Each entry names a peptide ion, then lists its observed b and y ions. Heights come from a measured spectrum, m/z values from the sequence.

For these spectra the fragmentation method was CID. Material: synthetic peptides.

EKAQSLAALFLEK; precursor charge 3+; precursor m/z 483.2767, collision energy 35
147.113	30	y1
258.145	50	b2
268.658	60	y4++
276.155	100	y2
325.200	170	y5++
329.182	190	b3
360.718	230	y6++
364.701	180	b7++
389.239	210	y3
396.237	589	y7++
400.219	200	b8++
452.779	70	y8++
457.241	240	b4
496.295	20	y9++
530.295	80	b10++
536.308	919	y4
544.273	50	b5
586.837	120	b11++
595.843	20	y11++
649.392	619	y5
651.359	160	b12++
657.357	140	b6
720.429	829	y6
728.394	100	b7
791.466	999	y7
799.431	100	b8
904.550	10	y8
912.515	20	b9

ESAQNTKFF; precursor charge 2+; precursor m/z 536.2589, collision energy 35
166.086	436	y1
217.082	28	b2
288.119	28	b3
313.155	999	y2
380.185	42	b7++
392.703	84	y6++
416.178	56	b4
428.222	225	y7++
441.250	380	y3
453.719	239	b8++
471.738	84	y8++
530.221	98	b5
542.297	141	y4
631.268	84	b6
656.340	535	y5
759.363	394	b7
784.399	98	y6
855.436	127	y7
906.432	478	b8
942.468	42	y8

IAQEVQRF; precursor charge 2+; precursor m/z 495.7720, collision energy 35
166.086	180	y1
185.128	147	b2
275.161	33	y4++
313.187	197	b3
322.187	328	y2
339.682	16	y5++
403.711	999	y6++
413.233	835	b7++
439.230	180	y7++
442.230	229	b4
450.246	540	y3
541.298	197	b5
549.314	410	y4
669.357	164	b6
678.357	491	y5
806.416	295	y6
825.458	164	b7
877.453	98	y7

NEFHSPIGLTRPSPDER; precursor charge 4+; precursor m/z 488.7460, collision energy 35
244.093	50	b2
304.162	100	y2
357.524	20	y9+++
376.532	40	y10+++
391.161	40	b3
413.198	30	b7++
414.226	20	y11+++
419.188	10	y3
446.577	70	y12+++
475.588	130	y13+++
479.241	160	y8++
521.274	20	y14+++
535.783	70	y9++
550.274	40	b15+++
564.294	999	y10++
570.297	539	y15+++
613.311	60	y16+++
615.252	20	b5
620.836	30	y11++
626.825	20	b11++
669.362	30	y12++
712.878	30	y13++
824.908	30	b15++
825.389	20	b7

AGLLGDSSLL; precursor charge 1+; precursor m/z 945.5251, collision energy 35
355.234	21	b4
412.255	21	b5
527.282	129	b6
591.298	107	y6
614.314	107	b7
701.346	290	b8
704.383	247	y7
814.430	999	b9
817.467	75	y8
874.488	64	y9

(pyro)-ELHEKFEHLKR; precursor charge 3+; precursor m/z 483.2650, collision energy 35
175.119	400	y1
225.123	40	b2
277.182	659	y4++
303.214	320	y2
341.703	60	y5++
362.182	699	b3
383.698	100	b6++
415.238	440	y6++
416.298	999	y3
448.219	120	b7++
491.225	340	b4
516.749	420	b8++
543.806	659	y8++
553.357	599	y4
573.291	320	b9++
612.336	180	y9++
619.320	120	b5
637.338	480	b10++
682.399	220	y5
766.388	80	b6
829.468	220	y6
895.431	200	b7
957.563	20	y7
1032.490	20	b8
1145.574	60	b9